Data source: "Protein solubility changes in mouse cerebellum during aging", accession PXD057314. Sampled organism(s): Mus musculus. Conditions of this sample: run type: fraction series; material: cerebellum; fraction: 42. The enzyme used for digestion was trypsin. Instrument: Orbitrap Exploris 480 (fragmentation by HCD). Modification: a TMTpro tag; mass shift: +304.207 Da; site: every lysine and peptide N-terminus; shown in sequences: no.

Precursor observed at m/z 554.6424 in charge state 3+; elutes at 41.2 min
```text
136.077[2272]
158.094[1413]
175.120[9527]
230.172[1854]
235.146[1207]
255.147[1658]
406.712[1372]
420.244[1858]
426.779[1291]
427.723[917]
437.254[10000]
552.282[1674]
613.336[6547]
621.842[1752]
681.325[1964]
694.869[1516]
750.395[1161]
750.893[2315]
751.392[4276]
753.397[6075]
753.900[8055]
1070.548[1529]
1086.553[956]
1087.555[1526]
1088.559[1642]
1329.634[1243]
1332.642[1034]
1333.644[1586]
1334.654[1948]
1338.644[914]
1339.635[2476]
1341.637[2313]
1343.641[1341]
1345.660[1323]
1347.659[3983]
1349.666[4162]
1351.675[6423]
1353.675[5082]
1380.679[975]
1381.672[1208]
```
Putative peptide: DKEEDYVR [0.99]
Modified residues: only the fixed ones
Chemical formula: C60[13C]14H118N14[15N]4O24
Calculated monoisotopic mass: 1660.8917 Da
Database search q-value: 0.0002
Protein: Ribonuclease H2 subunit B (Rnaseh2b, Q80ZV0)
Position in protein: 200-207
Taxon: Mus musculus
Order not fixed by the main ion series: none
Explained peaks: 175.120 = y1, 437.254 = y3, 552.282 = y4, 681.325 = y5, 621.842 = y7²⁺, 420.244 = b1, 426.779 = b2²⁺, 613.336 = b5²⁺, 694.869 = b6²⁺, 158.094 = y1-NH3, 136.077 = imm. Y